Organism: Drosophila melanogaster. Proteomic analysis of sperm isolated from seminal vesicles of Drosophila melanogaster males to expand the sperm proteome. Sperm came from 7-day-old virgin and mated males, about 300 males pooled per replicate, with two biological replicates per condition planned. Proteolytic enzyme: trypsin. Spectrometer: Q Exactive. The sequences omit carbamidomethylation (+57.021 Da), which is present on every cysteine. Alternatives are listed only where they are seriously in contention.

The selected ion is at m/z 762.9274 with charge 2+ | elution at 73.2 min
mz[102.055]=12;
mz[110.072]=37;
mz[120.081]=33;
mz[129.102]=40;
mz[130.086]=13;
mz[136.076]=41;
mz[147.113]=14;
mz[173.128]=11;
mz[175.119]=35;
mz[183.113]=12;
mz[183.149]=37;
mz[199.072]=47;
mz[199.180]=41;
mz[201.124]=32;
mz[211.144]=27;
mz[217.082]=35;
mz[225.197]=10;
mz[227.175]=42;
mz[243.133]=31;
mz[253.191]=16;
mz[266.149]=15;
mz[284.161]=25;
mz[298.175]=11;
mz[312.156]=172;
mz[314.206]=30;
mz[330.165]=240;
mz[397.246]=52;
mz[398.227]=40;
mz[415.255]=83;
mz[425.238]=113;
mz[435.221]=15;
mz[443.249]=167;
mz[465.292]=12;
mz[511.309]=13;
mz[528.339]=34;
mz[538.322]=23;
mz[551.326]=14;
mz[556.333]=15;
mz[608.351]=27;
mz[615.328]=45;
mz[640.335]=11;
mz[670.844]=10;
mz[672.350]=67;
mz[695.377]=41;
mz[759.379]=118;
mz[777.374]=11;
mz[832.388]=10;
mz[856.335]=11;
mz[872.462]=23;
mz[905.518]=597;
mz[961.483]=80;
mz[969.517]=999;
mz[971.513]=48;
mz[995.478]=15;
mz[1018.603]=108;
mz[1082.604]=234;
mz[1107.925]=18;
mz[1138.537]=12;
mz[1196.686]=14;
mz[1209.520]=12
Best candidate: ESLILPISGPPM[Oxidation]VR (confidence 99%)
Theoretical neutral mass: 1523.8382 Da
Precursor mass error: +1.4 ppm
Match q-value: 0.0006
Precursor neutral mass: 1523.840 Da
What each peak is: 102.055 -> a1 | 173.128 -> internal SL-28 | 175.119 -> y1 | 183.113 -> internal SL-18 | 183.149 -> internal LP-28 | 199.072 -> b2-18 | 199.180 -> internal LI-28 | 201.124 -> internal SL | 211.144 -> internal LP | 217.082 -> b2 | 227.175 -> internal LI | 298.175 -> internal PIS | 312.156 -> b3-18 | 314.206 -> internal SLI | 330.165 -> b3 | 415.255 -> a4 | 425.238 -> b4-18 | 443.249 -> b4 | 528.339 -> a5 | 538.322 -> b5-18 | 551.326 -> y5-64 | 556.333 -> b5 | 608.351 -> y6-64 | 615.328 -> y5 | 672.350 -> y6 | 695.377 -> y7-64 | 759.379 -> y7 | 872.462 -> y8 | 905.518 -> y9-64 | 969.517 -> y9 | 1018.603 -> y10-64 | 1082.604 -> y10